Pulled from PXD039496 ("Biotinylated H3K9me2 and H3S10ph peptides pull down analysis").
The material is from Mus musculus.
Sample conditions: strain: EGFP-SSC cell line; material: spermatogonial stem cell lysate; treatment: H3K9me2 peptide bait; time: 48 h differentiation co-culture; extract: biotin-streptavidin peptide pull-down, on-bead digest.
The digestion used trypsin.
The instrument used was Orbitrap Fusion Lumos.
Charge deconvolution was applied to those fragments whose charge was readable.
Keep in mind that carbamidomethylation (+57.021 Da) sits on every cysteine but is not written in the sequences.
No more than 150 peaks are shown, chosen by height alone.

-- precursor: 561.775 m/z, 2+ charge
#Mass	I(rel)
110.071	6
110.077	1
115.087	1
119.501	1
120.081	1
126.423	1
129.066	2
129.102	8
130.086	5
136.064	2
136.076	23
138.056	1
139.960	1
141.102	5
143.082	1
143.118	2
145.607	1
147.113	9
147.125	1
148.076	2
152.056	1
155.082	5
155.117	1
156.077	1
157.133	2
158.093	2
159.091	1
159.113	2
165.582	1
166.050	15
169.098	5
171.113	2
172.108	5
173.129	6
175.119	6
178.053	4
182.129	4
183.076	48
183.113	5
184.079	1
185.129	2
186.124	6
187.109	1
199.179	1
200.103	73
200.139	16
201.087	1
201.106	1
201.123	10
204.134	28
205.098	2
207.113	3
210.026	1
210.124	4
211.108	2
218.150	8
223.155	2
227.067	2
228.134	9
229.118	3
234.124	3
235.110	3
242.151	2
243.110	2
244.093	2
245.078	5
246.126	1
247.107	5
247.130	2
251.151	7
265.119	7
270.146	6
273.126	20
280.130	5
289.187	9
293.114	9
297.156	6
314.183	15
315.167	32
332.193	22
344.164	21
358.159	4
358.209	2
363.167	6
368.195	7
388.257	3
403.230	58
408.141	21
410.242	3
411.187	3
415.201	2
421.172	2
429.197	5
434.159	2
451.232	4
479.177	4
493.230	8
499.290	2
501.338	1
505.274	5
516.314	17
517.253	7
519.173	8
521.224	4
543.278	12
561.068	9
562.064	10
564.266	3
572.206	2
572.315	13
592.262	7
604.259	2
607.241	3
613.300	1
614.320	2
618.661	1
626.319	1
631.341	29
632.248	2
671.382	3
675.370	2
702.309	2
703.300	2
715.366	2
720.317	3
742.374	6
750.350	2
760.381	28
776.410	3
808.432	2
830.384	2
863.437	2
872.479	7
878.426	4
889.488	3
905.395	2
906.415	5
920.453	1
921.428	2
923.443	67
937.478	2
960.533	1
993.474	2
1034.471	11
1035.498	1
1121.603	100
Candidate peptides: {"QAYEDVLER": "80%", "AQYEDVLER": "15%", "QAYEDLVER": "5%"}
These differ by one swap of neighbours.
Measured neutral mass: 1121.535 Da
Labelled peaks (first sequence): 175.119 [y1], 516.314 [y4], 631.341 [y5], 760.381 [y6], 923.443 [y7], 200.103 [b2], 363.167 [b3], 607.241 [b5], 158.093 [y1-NH3], 499.290 [y4-NH3], 614.320 [y5-NH3], 742.374 [y6-H2O], 906.415 [y7-NH3], 183.076 [b2-NH3], 172.108 [a2], 408.141 [int YED], 479.177 [int AYED], 136.076 [imm Y], 184.079 [b2-NH3 13C], 201.106 [b2 13C]